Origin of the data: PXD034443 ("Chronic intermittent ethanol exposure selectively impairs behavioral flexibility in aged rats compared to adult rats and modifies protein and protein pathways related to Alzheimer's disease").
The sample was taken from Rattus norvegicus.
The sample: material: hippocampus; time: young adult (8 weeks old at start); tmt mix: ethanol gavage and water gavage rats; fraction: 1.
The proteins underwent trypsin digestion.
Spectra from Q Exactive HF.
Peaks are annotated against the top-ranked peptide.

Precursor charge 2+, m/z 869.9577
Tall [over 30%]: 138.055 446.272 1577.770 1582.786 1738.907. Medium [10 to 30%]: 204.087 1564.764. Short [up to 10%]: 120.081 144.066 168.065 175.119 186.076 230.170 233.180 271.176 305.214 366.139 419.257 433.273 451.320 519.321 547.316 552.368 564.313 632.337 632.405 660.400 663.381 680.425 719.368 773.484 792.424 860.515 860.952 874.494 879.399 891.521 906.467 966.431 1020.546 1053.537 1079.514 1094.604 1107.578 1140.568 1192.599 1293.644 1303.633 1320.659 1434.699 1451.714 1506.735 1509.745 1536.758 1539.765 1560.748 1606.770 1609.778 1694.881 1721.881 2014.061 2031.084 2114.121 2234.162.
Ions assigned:
- 175.12: y1 +R
- 446.27: y4 +GTI
- 632.34: y6 +AD
- 719.37: y7 +S
- 879.40: y8 +C(+57.02)
- 966.43: y9 +S
- 1079.51: y10 +L
- 1192.60: y11 +L
- 1320.66: y12 +Q
- 419.26: b1 +(+304.21)-N
- 547.32: b2 +Q
- 660.40: b3 +L
- 773.48: b4 +L
- 860.52: b5 +S
- 1020.55: b6 +C(+57.02)
- 1107.58: b7 +S
- 1293.64: b9 +AD
- 1451.71: b11 +GT
- 271.18: y2-17
- 1303.63: y12-17
- 519.32: a2
- 632.41: a3
- 860.95: precursor-18(2+)
- 1738.91: precursor
- 305.21: cleaved tag
Proposed peptide: (+304.21)-NQLLSC(+57.02)SADGTIR (0.99)
Modifications: a TMTpro tag on the N-terminus and carbamidomethylation on C6; Error: +0.2 ppm; Backbone bonds with an ion: 10 of 12; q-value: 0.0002; Species: Rattus norvegicus